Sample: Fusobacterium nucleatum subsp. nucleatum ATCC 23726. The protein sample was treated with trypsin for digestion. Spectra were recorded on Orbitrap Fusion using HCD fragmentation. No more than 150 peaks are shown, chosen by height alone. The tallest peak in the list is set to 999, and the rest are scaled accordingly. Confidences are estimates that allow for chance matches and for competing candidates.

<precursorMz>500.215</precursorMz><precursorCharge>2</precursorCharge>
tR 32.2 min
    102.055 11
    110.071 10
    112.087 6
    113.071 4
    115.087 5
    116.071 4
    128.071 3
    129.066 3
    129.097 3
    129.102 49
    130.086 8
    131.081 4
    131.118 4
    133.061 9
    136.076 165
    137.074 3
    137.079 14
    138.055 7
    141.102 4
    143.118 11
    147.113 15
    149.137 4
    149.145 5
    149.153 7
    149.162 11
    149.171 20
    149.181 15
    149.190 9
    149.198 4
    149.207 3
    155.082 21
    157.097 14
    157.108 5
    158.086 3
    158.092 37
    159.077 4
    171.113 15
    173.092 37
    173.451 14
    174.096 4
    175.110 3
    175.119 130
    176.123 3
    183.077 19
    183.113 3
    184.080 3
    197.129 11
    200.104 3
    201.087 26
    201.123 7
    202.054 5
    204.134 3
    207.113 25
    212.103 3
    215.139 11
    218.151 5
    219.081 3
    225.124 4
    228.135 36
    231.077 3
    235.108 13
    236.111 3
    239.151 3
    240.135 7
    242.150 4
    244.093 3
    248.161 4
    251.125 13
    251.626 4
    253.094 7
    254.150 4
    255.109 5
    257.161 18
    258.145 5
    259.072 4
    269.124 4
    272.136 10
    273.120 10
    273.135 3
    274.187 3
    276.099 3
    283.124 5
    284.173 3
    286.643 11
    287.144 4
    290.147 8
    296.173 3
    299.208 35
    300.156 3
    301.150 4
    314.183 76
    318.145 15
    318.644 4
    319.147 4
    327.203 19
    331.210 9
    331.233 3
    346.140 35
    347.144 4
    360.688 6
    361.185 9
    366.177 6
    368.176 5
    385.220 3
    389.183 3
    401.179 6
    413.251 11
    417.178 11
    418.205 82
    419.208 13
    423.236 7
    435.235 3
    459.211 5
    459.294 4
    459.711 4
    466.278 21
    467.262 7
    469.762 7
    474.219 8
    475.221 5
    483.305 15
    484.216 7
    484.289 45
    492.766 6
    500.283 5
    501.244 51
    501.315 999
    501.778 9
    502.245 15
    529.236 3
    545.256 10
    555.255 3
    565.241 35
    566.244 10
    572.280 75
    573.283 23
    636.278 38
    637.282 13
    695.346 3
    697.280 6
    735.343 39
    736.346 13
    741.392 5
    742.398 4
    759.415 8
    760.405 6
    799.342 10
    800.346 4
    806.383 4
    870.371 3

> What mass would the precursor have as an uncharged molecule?
998.415 Da, found by subtracting 1.00728 from the m/z and multiplying the difference by 2.

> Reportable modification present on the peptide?
Yes, record oxidation on M5.

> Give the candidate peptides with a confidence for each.
EAYAM(+15.99)GADR
Confidence in the match: high

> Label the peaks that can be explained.
a1 102.055
imm(R-NH3) 112.087
internal GA 129.066
imm(Y) 136.076
imm(Y) isotope 137.079
y1-H2O 157.108
y1-NH3 158.092
a2 173.092
a2 isotope 174.096
y1 175.119
y1 isotope 176.123
b2-H2O 183.077
b2-H2O isotope 184.080
b2 201.087
internal AY-CO 207.113
internal AM(+15.99) 219.081
internal AY 235.108
internal AY isotope 236.111
internal GAD 244.093
y5-CH4SO^2+ 251.125
y5-CH4SO^2+ isotope 251.626
y2-H2O 272.136
y2-NH3 273.120
y5^2+ 283.124
y2 290.147
b3-H2O 346.140
b3-H2O isotope 347.144
y3 361.185
y4-NH3 401.179
b4-H2O 417.178
y4 418.205
y4 isotope 419.208
y5-CH4SO 501.244
y5-CH4SO isotope 502.245
y5 565.241
y5 isotope 566.244
y6-CH4SO 572.280
y6-CH4SO isotope 573.283
y6 636.278
y6 isotope 637.282
y7-CH4SO 735.343
y7-CH4SO isotope 736.346
y7 799.342
y7 isotope 800.346
y8-CH4SO 806.383
y8 870.371

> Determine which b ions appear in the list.
b2.

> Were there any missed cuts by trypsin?
There are none.

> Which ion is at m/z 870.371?
Ion: y8. m/z: 870.371. Corresponds to the last 8 residues (AYAMGADR), charge 1+.

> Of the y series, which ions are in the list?
y1, y2, y3, y4, y5, y6, y7 and y8.